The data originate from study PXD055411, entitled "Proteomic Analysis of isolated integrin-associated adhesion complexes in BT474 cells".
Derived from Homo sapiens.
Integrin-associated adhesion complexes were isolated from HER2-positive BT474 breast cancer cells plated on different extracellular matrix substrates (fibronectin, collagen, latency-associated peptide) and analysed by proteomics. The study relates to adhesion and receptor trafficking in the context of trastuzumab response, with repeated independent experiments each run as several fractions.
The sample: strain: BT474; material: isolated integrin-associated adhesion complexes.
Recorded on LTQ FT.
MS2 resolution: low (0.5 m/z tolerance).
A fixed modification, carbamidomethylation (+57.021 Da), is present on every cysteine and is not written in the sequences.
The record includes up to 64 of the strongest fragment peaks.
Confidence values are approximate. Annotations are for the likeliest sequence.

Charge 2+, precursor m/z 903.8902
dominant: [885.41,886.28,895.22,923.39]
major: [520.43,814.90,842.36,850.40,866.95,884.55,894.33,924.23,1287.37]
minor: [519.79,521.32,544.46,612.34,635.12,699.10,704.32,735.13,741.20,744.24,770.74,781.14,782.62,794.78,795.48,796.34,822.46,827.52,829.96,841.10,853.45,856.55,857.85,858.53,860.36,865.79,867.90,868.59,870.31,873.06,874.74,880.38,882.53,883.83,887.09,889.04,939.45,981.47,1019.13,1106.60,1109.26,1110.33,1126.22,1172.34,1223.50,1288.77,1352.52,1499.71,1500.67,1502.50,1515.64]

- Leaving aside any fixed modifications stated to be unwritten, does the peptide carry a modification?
  Yes, it bears oxidation on K2.

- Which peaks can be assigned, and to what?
  y6: 520.43
y7: 635.12
y8: 795.48
y10: 923.39
y11: 1109.26
y12: 1223.50
y12(2+): 612.34
y13: 1352.52
y14: 1499.71
b6: 884.55
b9: 1172.34
b10: 1287.37
b13: 1502.50
prec-18(2+): 895.22
y6 13C: 521.32
y11 13C: 1110.33
y14 13C: 1500.67

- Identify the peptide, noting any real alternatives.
  YK(ox)FENWGACDGGTGTK (99%)

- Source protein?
  Midkine (MDK, P21741), residues 86 to 101.

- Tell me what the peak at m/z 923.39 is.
  The annotation at m/z 923.39 is y10, which stands for the last 10 residues (GACDGGTGTK), charge 1+.

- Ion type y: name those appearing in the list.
  y6, y7, y8, y10, y11, y12, y13 and y14.

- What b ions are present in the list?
  b6, b9, b10 and b13.